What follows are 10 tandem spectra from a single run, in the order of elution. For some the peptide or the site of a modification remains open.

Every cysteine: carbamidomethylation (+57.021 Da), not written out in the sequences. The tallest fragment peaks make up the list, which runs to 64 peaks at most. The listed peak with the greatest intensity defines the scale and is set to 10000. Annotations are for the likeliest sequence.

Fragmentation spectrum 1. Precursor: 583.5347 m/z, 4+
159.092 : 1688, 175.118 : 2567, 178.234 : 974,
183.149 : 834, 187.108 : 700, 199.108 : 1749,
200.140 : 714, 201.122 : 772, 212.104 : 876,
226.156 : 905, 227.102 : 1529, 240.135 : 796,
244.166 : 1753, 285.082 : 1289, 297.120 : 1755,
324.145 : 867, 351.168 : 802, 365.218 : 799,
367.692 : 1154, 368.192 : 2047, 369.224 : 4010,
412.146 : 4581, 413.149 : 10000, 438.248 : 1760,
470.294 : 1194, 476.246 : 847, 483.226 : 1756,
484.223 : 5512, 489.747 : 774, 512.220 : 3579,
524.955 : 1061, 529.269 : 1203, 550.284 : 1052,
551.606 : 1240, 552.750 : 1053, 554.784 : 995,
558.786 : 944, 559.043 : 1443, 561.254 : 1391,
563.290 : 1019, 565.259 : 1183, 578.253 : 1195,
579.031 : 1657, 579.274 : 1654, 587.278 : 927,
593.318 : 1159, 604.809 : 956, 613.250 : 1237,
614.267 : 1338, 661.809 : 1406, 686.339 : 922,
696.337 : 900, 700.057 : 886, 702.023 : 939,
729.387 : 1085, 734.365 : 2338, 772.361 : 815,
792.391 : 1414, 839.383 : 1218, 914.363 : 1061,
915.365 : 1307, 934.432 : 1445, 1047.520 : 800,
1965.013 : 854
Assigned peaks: 175.12 (y1); 226.16 (b2); 324.15 (y5-NH3^2+); 369.22 (y3); 438.25 (y4-H3PO4); 529.27 (y10-H3PO4^2+); 558.79 (p-H3PO4^4+); 578.25 (y10^2+); 579.03 (p-NH3^4+); 593.32 (y11-H3PO4^2+); 696.34 (b12^2+); 734.37 (y13^2+); 934.43 (b8); 1047.52 (b9)
Call: KPEMFETAIKESTSSKS(ph)PPR as its M+1 isotope
Match probability: 85%
Bonds covered: 8 of 19; Species: Mus musculus

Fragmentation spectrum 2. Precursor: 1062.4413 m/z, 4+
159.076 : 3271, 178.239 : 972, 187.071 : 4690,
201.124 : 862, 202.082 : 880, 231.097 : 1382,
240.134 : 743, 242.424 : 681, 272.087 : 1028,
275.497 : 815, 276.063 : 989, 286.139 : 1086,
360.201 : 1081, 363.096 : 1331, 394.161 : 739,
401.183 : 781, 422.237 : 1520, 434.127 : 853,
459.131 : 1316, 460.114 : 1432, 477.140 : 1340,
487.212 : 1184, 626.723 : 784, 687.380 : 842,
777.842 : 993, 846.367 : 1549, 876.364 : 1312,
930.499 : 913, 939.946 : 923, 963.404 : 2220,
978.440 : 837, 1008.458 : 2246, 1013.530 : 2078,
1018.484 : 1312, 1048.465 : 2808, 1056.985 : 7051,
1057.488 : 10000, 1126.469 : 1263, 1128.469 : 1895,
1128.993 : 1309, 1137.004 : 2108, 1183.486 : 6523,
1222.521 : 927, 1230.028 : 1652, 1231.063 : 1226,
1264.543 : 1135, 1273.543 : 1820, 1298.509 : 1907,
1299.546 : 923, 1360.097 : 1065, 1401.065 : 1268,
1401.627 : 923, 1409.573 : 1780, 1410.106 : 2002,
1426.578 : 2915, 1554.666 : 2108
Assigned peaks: 159.08 (a2); 187.07 (b2); 202.08 (int NS); 231.10 (int TE); 276.06 (int CD); 286.14 (b3); 360.20 (y3); 363.10 (int SCD); 394.16 (int TEY); 422.24 (int PPNL); 477.14 (int NSCD); 487.21 (b5); 777.84 (y13^2+); 846.37 (y14^2+); 876.36 (y7); 963.40 (y8); 1008.46 (y17^2+); 1048.47 (y18-NH3^2+); 1056.99 (y18^2+); 1057.49 (y18^2+ isotope); 1126.47 (y9); 1128.47 (y19-NH3^2+); 1137.00 (y19^2+); 1183.49 (y10); 1230.03 (y21^2+); 1264.54 (y22-H2O^2+); 1273.54 (y22^2+); 1298.51 (y11); 1410.11 (y25^2+); 1426.58 (y12); 1554.67 (y13)
Call: DAVNSCDITEYCTGDSGQ(deam)CPPNLHKQDGYSCNQNQGR
Match probability: 75%
Runners-up: DAVNSCDITEYCTGDSGQCPPNLHKQDGYSCNQNQGR as its M+1 isotope [20%]
Either deamidation, or the instrument picked a heavier isotope.
Species: Mus musculus

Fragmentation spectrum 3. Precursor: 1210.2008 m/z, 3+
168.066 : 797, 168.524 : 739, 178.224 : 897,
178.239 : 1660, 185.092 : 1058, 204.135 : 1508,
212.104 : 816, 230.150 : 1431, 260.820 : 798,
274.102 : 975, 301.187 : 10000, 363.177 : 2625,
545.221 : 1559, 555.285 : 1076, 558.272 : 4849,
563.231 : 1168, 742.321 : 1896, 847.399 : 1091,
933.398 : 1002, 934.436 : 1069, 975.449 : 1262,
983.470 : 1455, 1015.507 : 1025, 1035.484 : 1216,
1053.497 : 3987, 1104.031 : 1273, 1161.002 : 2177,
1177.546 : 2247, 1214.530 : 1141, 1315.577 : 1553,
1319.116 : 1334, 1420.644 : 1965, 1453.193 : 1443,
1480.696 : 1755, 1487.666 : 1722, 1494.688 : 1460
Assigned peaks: 204.14 (y2); 230.15 (int TK); 274.10 (b3); 301.19 (y3); 363.18 (int PGAH); 545.22 (b6-H2O); 558.27 (y5); 563.23 (b6); 742.32 (y7-H3PO4); 847.40 (y16-H3PO4^2+); 983.47 (y9-H3PO4); 1035.48 (b11-H2O); 1053.50 (b11); 1214.53 (y11-H3PO4); 1315.58 (y12-H3PO4)
Call: GDTSTTKPGAHPTLDANGDALGHTACLQDS(ph)PCPGK as its M+1 isotope
Match probability: 90%
Bonds covered: 6 of 34; Species: Mus musculus

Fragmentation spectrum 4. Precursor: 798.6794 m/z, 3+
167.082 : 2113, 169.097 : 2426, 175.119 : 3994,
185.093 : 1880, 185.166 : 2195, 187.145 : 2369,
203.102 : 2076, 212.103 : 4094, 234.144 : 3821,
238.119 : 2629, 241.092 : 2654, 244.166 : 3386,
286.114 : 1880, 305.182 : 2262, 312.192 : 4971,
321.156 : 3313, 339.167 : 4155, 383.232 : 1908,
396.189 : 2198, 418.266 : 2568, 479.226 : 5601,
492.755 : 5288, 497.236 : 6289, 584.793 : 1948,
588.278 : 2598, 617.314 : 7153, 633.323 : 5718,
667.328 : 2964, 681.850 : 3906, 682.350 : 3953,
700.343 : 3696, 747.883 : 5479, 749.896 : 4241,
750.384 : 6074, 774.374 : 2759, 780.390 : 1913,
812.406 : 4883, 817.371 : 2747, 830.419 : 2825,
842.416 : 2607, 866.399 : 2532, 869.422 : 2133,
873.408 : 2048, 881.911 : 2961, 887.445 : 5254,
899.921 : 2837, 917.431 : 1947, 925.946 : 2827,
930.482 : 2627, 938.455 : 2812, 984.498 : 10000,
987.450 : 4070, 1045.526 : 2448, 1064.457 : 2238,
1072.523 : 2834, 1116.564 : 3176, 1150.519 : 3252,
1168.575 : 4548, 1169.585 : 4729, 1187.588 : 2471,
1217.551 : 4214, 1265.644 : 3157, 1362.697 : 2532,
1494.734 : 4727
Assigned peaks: 175.12 (y1); 212.10 (int PGG); 238.12 (b3-H3PO4); 339.17 (b4-H3PO4); 396.19 (b5-H3PO4); 492.76 (y11^2+); 497.24 (b6-H3PO4); 584.79 (y13^2+); 617.31 (y6); 633.32 (y14^2+); 681.85 (y15^2+); 682.35 (y15^2+ isotope); 830.42 (y9); 887.45 (y10); 899.92 (y19^2+); 984.50 (y11); 1168.58 (y13); 1169.59 (y13 isotope); 1265.64 (y14); 1362.70 (y15)
Call: AS(ph)PTGTPGTT(ph)PPPSPGGGVGGAAWR as its M+1 isotope
Match probability: 50%
Runners-up: AS(ph)PTGTPGT(ph)TPPPSPGGGVGGAAWR as its M+1 isotope [15%]; ASPTGT(ph)PGTT(ph)PPPSPGGGVGGAAWR as its M+1 isotope [10%]; ASPT(ph)GTPGTT(ph)PPPSPGGGVGGAAWR as its M+1 isotope [10%]
These differ only in where the modification sits.
Species: Mus musculus

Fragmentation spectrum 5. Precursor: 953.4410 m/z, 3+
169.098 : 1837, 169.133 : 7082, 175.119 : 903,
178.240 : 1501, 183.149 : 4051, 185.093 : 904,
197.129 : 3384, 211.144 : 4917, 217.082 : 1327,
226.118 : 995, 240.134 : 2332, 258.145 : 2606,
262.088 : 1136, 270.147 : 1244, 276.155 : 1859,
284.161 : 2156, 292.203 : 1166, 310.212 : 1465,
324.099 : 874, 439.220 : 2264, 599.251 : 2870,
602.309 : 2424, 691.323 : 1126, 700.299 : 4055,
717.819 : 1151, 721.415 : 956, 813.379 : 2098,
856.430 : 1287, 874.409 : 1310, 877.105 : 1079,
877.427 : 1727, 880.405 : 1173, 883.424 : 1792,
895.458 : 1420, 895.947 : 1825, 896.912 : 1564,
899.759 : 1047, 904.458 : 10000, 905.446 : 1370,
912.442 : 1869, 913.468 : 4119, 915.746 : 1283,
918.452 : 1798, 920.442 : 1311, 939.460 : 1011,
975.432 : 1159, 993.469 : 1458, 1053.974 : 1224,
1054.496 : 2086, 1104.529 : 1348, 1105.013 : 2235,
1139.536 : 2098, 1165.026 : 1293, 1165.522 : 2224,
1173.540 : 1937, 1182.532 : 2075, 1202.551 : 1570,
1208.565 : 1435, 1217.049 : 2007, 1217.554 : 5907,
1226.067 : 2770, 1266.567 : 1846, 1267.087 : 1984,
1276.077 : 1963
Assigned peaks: 183.15 (a2); 211.14 (b2); 258.15 (y2-H2O); 276.16 (y2); 292.20 (b3-H2O); 310.21 (b3); 439.22 (y3); 599.25 (y4); 700.30 (y5); 813.38 (y6); 896.91 (y14^2+); 912.44 (y7); 915.75 (y23^3+); 1053.97 (y17^2+); 1104.53 (y18^2+); 1139.54 (y19-NH3^2+); 1182.53 (y20-H2O^2+); 1226.07 (y21-H3PO4^2+)
Call: LPVS(ph)SSTSNLHVDREQ(deam)DVITCYEK
Match probability: 70%
Runners-up: LPVS(ph)SSTSN(deam)LHVDREQDVITCYEK [10%]
Species: Mus musculus

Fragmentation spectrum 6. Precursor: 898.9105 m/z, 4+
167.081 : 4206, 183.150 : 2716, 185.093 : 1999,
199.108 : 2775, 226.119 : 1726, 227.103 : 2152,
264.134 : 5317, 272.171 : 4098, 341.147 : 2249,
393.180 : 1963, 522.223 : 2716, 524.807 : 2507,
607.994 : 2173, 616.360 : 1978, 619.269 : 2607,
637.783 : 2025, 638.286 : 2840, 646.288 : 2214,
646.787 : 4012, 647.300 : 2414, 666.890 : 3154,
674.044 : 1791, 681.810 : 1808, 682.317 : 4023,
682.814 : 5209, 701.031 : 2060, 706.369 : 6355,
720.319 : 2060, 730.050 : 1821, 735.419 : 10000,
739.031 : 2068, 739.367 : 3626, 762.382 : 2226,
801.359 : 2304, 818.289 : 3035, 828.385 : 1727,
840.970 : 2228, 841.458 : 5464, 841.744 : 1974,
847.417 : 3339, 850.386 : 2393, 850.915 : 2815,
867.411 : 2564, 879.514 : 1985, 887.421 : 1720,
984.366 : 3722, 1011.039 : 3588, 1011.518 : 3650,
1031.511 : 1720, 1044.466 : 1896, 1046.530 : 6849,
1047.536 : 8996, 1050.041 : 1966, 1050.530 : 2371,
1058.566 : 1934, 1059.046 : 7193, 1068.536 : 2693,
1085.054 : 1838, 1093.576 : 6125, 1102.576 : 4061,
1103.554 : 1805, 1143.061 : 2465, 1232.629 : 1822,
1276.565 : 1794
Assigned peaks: 199.11 (b2); 272.17 (y2); 616.36 (y12^2+); 666.89 (y13^2+); 706.37 (y20^3+); 720.32 (b7-H3PO4); 735.42 (y14^2+); 818.29 (b7); 840.97 (y16^2+); 879.51 (y8); 984.37 (b9-H3PO4); 1050.04 (y20-H2O^2+); 1050.53 (y20-NH3^2+); 1059.05 (y20^2+)
Call: TPS(ph)PPEEPS(ph)PLPSPTAS(ph)PNHTLAPASPAPVRPR
Match probability: 40%
Runners-up: TPS(ph)PPEEPSPLPS(ph)PTAS(ph)PNHTLAPASPAPVRPR [20%]; TPS(ph)PPEEPS(ph)PLPS(ph)PTASPNHTLAPASPAPVRPR [10%]
These differ only in where the modification sits.

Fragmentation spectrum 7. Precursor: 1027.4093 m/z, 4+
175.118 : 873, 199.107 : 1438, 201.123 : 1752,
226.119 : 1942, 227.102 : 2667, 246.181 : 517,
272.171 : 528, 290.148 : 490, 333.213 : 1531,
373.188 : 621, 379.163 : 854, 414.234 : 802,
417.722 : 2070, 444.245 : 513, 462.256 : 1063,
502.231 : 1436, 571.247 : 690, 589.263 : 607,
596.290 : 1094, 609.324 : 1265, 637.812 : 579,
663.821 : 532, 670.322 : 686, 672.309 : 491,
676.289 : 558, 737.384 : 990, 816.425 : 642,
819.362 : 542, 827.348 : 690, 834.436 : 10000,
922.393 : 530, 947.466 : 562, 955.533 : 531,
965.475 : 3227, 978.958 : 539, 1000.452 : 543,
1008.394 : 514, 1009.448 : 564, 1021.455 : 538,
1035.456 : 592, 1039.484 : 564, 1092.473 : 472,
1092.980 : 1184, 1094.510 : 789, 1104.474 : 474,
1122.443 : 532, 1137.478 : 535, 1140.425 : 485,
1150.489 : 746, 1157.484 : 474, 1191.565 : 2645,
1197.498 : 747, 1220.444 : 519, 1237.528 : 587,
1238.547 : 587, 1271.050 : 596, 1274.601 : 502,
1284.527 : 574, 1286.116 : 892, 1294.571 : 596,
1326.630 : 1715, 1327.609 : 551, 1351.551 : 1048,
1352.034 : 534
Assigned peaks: 199.11 (b4-NH3^2+); 201.12 (a2); 226.12 (int PQ); 227.10 (int PE); 246.18 (y2); 333.21 (y3); 373.19 (int PQF); 414.23 (b4); 417.72 (y7^2+); 444.25 (y4-H2O); 462.26 (y4); 502.23 (int PQFE); 589.26 (int PQFES); 596.29 (y10^2+); 609.32 (y5); 637.81 (y11-H3PO4^2+); 737.38 (y6); 816.43 (y7-H2O); 834.44 (y7); 947.47 (y8-H2O); 965.48 (y8); 1094.51 (y9); 1191.57 (y10); 1274.60 (y11-H3PO4)
Call: DLKGPS(ph)SQEDESGGLEDS(ph)PDRGACST(ph)PEMPQFESVK
Match probability: 30%
Runners-up: DLKGPSS(ph)QEDESGGLEDS(ph)PDRGACST(ph)PEMPQFESVK [25%]; DLKGPSSQEDES(ph)GGLEDS(ph)PDRGACST(ph)PEMPQFESVK [10%]
These differ only in where the modification sits.

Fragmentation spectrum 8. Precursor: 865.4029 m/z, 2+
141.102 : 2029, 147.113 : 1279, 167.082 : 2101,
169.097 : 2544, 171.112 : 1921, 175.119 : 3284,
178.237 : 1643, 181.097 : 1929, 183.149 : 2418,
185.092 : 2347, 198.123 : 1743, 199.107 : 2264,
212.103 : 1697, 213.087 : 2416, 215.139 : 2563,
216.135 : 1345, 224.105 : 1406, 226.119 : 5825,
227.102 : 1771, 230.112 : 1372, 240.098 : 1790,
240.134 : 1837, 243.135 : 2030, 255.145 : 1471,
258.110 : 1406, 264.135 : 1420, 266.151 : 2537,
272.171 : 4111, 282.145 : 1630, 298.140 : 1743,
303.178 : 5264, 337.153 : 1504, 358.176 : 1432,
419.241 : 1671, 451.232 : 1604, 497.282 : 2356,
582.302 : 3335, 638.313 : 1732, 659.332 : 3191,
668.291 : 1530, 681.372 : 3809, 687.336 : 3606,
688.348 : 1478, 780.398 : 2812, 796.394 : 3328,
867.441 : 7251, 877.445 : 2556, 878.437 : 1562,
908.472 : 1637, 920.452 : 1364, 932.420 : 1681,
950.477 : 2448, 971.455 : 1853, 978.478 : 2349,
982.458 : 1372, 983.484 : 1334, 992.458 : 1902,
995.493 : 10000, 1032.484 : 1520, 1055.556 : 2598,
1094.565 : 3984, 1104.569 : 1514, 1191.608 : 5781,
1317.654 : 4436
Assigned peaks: 175.12 (y1); 255.15 (y2-NH3); 272.17 (y2); 298.14 (b3-NH3); 419.24 (y3); 582.30 (y4); 659.33 (y12-H3PO4^2+); 681.37 (y5); 796.39 (y6); 867.44 (y7); 978.48 (y8-NH3); 995.49 (y8); 1094.57 (y9); 1191.61 (y10); 1317.65 (y12-H3PO4)
Call: NSLGS(ph)PVQADVYFPR
Match probability: 99%
Precursor mass error: +2.3 ppm; Bonds covered: 10 of 14

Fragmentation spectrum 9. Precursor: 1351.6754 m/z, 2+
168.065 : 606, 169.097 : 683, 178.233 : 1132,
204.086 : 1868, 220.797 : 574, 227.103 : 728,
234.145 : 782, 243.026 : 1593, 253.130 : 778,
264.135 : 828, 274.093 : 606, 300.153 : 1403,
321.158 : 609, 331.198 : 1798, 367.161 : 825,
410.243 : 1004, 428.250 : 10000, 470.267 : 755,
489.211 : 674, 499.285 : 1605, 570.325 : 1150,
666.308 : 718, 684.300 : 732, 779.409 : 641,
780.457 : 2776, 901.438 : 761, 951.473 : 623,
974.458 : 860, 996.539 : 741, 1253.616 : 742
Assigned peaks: 169.10 (int AP); 234.15 (y2); 331.20 (y3); 410.24 (y4-H2O); 428.25 (y4); 499.29 (y5); 570.33 (y6); 780.46 (y8)
Call: VASSVEQLNIIEDEVS(ph)QPLAAPPSK as its M+1 isotope
Match probability: 65%
Runners-up: VASS(ph)VEQLNIIEDEVSQPLAAPPSK as its M+1 isotope [10%]; VAS(ph)SVEQLNIIEDEVSQPLAAPPSK as its M+1 isotope [10%]
These differ only in where the modification sits.
Species: Mus musculus

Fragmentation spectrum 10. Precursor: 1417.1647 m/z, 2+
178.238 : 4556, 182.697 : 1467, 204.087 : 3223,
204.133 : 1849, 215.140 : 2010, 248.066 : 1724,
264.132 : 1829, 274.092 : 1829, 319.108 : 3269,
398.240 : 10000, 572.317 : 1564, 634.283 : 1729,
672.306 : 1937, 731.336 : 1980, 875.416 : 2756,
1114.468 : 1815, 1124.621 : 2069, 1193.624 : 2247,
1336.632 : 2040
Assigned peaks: nothing assigned
Call: no peptide assigned

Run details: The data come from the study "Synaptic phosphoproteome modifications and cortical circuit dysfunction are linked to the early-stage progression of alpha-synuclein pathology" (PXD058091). The sample under study is from Mus musculus. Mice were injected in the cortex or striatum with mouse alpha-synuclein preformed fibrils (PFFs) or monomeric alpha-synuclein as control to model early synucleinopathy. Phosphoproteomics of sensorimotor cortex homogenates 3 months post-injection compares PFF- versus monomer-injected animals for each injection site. Cortex homogenized in ammonium bicarbonate with inhibitors, acetone precipitated, reduced/alkylated (iodoethanol), barocycler trypsin digestion, C18 desalting, PolyMAC phosphopeptide enrichment; nanoLC C18 160-min gradient, Orbitrap Fusion Lumos DDA HCD. Protease: trypsin. Mass spectrometer Orbitrap Fusion Lumos, fragmentation HCD.